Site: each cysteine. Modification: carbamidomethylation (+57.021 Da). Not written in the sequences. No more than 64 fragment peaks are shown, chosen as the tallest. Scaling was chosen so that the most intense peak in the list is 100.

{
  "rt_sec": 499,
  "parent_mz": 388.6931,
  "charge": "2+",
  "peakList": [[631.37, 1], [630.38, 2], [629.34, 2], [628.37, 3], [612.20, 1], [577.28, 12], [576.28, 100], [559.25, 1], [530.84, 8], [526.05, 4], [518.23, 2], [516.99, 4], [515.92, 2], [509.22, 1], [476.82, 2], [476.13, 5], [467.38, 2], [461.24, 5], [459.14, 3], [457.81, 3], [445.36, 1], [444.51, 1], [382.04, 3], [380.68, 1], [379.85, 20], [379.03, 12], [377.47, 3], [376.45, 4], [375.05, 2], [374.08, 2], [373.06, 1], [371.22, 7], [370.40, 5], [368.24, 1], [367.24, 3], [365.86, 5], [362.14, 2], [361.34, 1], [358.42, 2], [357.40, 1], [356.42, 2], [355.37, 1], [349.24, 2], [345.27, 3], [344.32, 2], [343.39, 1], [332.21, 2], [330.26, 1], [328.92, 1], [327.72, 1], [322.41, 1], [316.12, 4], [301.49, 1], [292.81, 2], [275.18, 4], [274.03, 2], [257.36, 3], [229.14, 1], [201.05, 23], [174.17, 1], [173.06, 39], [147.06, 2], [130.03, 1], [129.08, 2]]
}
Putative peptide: SLDEGQK [fairly high, 90%]
Chemical formula: C31H53N9O14; Calculated monoisotopic mass: 775.3712 Da
Peak labels:
mz,ion
129.08,y1-H2O
173.06,a2
201.05,b2
275.18,y2
316.12,b3
332.21,y3
379.85,parent-H2O++
461.24,y4
576.28,y5
577.28,y5 M+1

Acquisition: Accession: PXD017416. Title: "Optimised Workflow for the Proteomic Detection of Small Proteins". The analysed material came from Bacillus subtilis subsp. subtilis str. 168. The sample was digested using trypsin. The method of fragmentation was CID. MS2 resolution: low (0.5 m/z tolerance).